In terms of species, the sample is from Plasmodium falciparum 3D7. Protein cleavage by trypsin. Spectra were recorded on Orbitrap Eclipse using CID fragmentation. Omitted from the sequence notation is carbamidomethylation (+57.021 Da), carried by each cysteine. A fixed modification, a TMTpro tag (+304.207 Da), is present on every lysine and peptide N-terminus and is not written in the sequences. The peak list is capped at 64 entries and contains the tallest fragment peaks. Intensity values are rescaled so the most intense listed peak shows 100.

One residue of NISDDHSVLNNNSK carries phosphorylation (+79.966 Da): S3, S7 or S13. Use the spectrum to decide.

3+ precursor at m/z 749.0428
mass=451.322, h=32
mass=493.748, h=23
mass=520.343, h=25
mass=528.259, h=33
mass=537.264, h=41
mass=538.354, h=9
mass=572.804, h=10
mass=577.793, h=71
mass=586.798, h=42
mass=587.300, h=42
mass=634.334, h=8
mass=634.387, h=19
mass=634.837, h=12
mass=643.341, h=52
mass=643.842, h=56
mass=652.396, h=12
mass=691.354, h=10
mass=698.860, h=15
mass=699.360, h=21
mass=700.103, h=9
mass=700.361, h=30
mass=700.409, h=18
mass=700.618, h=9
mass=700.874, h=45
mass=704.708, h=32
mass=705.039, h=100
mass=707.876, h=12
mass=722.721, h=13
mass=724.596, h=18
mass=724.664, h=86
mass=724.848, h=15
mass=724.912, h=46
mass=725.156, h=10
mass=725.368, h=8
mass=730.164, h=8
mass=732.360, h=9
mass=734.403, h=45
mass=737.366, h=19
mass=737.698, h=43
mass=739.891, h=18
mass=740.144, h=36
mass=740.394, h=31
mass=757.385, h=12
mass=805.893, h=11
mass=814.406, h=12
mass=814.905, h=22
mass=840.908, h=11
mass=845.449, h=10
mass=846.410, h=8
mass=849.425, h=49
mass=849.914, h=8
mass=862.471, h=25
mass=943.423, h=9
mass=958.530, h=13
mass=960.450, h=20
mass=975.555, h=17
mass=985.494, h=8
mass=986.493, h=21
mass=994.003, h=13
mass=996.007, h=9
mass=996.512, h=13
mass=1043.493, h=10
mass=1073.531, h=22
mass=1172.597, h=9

The site of modification is S13; the peptide is NISDDHSVLNNNS[Phospho]K. The site that agrees with b7 2+ at 537.264, b8 2+ at 586.798 and b9 2+ at 643.341 is S13 and not S7. The observation of b9 2+ at 643.341, b4 at 734.403 and b5 at 849.425 is consistent with S13 and inconsistent with S3.

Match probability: 0.99
Peaks accounted for:
577.793 b8-H2O 2+
643.842 b9 2+ isotope
643.341 b9 2+
849.425 b5
734.403 b4
587.300 b8 2+ isotope
586.798 b8 2+
537.264 b7 2+
528.259 b7-H2O 2+
451.322 y1
700.361 b10 2+
520.343 y2-H3PO4
862.471 y5-H3PO4
493.748 b6 2+
814.905 b12 2+ isotope
1073.531 b7
986.493 b6
960.450 y5
634.387 y3-H3PO4
975.555 y6-H3PO4
757.385 b11 2+
634.837 b9-H2O 2+ isotope
814.406 b12 2+
805.893 b12-NH3 2+
691.354 b10-H2O 2+
1172.597 b8
943.423 y5-NH3
732.360 y3
846.410 y4
634.334 b9-H2O 2+